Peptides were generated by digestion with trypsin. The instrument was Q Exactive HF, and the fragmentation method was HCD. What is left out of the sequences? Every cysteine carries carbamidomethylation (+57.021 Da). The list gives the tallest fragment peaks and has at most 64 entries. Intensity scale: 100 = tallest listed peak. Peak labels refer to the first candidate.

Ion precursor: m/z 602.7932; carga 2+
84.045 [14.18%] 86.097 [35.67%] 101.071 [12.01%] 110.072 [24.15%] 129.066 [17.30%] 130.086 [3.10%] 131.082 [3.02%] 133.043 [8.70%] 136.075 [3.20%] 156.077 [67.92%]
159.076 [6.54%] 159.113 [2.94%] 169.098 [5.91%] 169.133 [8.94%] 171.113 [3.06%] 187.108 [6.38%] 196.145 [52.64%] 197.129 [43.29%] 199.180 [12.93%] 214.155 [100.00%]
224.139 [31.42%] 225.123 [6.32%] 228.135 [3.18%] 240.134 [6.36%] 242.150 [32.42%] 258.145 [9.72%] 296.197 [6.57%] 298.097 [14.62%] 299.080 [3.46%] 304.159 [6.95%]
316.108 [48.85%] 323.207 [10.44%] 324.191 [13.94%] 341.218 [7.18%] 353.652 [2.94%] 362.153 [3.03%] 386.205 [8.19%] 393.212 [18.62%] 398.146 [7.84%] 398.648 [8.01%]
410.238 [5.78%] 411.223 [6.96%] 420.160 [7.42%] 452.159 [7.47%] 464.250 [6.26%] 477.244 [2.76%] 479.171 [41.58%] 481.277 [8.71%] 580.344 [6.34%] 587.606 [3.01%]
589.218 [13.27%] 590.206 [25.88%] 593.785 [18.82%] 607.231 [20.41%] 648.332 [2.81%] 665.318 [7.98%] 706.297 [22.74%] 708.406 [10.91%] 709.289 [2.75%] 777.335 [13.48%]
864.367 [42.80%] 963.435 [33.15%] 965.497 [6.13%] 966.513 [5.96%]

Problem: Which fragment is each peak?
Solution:
y1 +H 156.077
y2 +C 316.108
y3 +Y 479.171
y4 +Q 607.231
y5 +V 706.297
y5++ 353.652
y6 +A 777.335
y7 +S 864.367
y8 +V 963.435
b2 +QI 242.150
b3 +V 341.218
y2-H2O 298.097
y4-H2O 589.218
y4-NH3 590.206
b2-H2O 224.139
b2-NH3 225.123
b3-H2O 323.207
b3-NH3 324.191
b4-H2O 410.238
b4-NH3 411.223
b5-H2O 481.277
b6-H2O 580.344
b7-H2O 708.406
a1 101.071
a2 214.155
precursor-H2O++ 593.785
internal SA-CO 131.082
internal SA 159.076
internal VS-CO 159.113
internal VS-H2O 169.098
internal AV 171.113
internal VS 187.108
internal VQ 228.135
internal VSA-H2O 240.134
internal VSA 258.145
internal SAVQ 386.205
internal QYC 452.159
imm Q-NH3 84.045
imm L/I 86.097
imm H 110.072
imm C(cam) 133.043
imm Y 136.075

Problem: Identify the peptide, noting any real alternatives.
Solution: QIVSAVQYCH [99%]